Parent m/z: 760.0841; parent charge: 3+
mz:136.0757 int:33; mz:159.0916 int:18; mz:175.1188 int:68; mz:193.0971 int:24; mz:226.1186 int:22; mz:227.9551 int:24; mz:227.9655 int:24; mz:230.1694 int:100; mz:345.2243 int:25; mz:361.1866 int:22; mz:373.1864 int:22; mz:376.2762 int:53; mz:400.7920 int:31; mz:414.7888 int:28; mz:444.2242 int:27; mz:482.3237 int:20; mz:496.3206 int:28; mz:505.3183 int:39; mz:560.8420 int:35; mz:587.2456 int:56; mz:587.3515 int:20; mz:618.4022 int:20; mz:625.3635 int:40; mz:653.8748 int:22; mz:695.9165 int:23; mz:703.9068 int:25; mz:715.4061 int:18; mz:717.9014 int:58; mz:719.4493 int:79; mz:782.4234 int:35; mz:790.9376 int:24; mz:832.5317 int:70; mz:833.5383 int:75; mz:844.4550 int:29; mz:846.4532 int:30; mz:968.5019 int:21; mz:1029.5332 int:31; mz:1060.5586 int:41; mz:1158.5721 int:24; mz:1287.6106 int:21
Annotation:
y1 +R	175.12
y3 +AV	345.22
y5 +LE	587.35
y6 +Q	715.41
y7 +E	844.46
y9 +GQ	1029.53
y10 +E	1158.57
y11 +E	1287.61
y15 2+	968.50
b4 2+	414.79
b5 2+ +Y	496.32
b6 2+ +E	560.84
b7 2+ +E	625.36
b8 2+ +G	653.87
b9 2+ +Q	717.90
b10 2+ +E	782.42
b11 2+ +Q	846.45
Imm-Y	136.08
cleaved tag	230.17
Best match: [TMT6plex]-LK[TMT6plex]GAYEEGQEQLEAVR (prob. 0.99)
PTMs: a TMT 6/10/11-plex tag on the N-terminus and a TMT 6/10/11-plex tag on K2
Monoisotopic mass: 2277.2371 Da
Mass error: -2.9 ppm
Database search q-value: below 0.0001
Measured neutral mass: 2277.230 Da
Order not fixed by the main ion series: K2-A4, L12-E13, A14-V15

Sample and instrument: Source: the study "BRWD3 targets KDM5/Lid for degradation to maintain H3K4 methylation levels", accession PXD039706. The origin of the sample is Drosophila melanogaster. Experimental condition: material: embryos; time: 18-24 h after egg laying; extract: anti-HA immunoprecipitation; mixed conditions: BRWD3-HA IP and Oregon-R control IP, 3 replicates each. Protease: trypsin. Note that the data were acquired on Orbitrap Fusion with HCD fragmentation.